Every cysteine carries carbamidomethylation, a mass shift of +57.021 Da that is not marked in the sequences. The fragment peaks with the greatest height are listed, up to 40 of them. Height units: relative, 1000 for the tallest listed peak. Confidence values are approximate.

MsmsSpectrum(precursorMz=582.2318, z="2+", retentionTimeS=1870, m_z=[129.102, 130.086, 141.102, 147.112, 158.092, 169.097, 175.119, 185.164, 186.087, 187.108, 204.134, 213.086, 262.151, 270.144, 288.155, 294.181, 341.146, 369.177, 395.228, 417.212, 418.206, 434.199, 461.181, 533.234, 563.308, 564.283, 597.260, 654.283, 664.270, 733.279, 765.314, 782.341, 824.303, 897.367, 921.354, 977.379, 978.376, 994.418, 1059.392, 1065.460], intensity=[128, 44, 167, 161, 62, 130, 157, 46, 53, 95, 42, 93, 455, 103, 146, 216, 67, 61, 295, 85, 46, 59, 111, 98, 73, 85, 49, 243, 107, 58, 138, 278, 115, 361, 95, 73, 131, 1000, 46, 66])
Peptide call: NAGPCMDQDR
Confidence in the match: confident, 99%
Modifications: only the fixed ones
Formula: C43H70N16O18S2
Bonds covered: 7 of 9
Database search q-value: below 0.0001
Observed mass: 1162.449 Da
Order taken from the database: N1-A2, Q8-D9
Peaks accounted for:
mz,ion
175.119,y1
418.206,y3
533.234,y4
664.270,y5
824.303,y6
921.354,y7
461.181,y7^2
978.376,y8
186.087,b2
158.092,a2

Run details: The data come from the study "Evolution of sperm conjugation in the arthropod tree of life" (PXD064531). Conditions of this sample: organism: Cuerna striata; material: spermatostyles (pooled from several males); extract: SDS-PAGE gel slice, in-gel tryptic digest; fraction: gel slice 2. The enzyme used for digestion was trypsin. MS/MS acquired on Orbitrap Fusion Lumos.